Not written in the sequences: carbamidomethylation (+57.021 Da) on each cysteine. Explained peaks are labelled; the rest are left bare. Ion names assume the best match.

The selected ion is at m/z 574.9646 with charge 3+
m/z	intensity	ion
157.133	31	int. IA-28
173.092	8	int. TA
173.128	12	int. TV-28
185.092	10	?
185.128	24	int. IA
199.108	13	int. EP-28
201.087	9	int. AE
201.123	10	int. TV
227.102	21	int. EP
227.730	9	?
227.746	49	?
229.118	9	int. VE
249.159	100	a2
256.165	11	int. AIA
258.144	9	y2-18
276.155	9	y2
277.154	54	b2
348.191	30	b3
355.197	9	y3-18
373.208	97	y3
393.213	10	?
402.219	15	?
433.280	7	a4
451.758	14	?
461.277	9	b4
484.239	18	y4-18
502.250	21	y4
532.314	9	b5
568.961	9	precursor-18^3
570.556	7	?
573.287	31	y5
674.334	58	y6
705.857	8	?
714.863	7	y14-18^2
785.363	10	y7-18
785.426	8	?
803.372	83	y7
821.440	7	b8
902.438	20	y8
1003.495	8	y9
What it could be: {"YIAIASTTVETAEPEK": 0.99}
Modifications: none | Elemental formula: C76H123N17O28 | Mass error: -0.2 ppm | Intensity explained: 85% | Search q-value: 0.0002 | Precursor neutral mass: 1721.872 Da

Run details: For digestion, trypsin was used. Peptide fragmentation: HCD.